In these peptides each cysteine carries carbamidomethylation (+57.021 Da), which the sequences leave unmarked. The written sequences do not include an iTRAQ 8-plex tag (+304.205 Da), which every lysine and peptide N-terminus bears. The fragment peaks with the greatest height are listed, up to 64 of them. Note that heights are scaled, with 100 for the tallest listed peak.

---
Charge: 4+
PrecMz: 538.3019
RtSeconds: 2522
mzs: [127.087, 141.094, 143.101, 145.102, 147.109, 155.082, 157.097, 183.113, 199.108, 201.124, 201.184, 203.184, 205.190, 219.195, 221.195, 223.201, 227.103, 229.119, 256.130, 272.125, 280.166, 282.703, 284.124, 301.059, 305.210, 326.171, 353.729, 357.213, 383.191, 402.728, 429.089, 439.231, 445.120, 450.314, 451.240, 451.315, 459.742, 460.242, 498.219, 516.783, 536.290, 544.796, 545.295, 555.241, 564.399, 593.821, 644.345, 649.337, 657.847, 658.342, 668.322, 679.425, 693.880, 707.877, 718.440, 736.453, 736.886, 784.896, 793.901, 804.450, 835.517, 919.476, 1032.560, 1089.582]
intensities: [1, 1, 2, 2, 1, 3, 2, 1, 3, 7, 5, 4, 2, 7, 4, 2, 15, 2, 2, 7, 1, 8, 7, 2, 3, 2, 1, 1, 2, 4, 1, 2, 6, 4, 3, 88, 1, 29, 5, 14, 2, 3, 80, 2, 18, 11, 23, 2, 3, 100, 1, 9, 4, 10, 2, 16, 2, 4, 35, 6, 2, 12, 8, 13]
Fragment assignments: 451.315 is y1 +K; 564.399 is y2 +I; 282.703 is y2(2+); 679.425 is y3 +D; 736.453 is y4 +G; 835.517 is y5 +V; 804.450 is b4; 402.728 is b4(2+); 919.476 is b5 +D; 460.242 is b5(2+); 1032.560 is b6 +L; 516.783 is b6(2+); 1089.582 is b7 +G; 545.295 is b7(2+); 593.821 is b8(2+) +P; 658.342 is b9(2+) +E; 707.877 is b10(2+) +V; 793.901 is b12(2+) +GD; 718.440 is y4-H2O; 451.240 is b5-H2O(2+); 536.290 is b7-H2O(2+); 649.337 is b9-H2O(2+); 784.896 is b12-H2O(2+); 127.087 is int(GP-CO); 155.082 is int(GP); 157.097 is int(VG); 199.108 is int(PE-CO); 201.124 is int(EV-CO); 227.103 is int(PE); 229.119 is int(EV); 272.125 is int(VGD); 284.124 is int(GPE); 326.171 is int(PEV); 383.191 is int(DLGP); 498.219 is int(PEVGD); 305.210 is cleaved tag
Peptide matches:
1) REVDDLGPEVGDIK | 0.99
Mods: only the fixed ones | Precursor mass error: -2.6 ppm | Matched intensity: 85% | Cleavages seen: 10 of 13 | Measured neutral mass: 2149.178 Da | Order not fixed by the main ion series: R1-D4

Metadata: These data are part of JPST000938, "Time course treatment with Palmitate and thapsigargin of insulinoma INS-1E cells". Sampled organism(s): Rattus rattus. Recorded for this sample: material: INS-1E insulinoma cells; strain: INS-1E. Protease: trypsin. Acquired on LTQ Orbitrap Velos with HCD.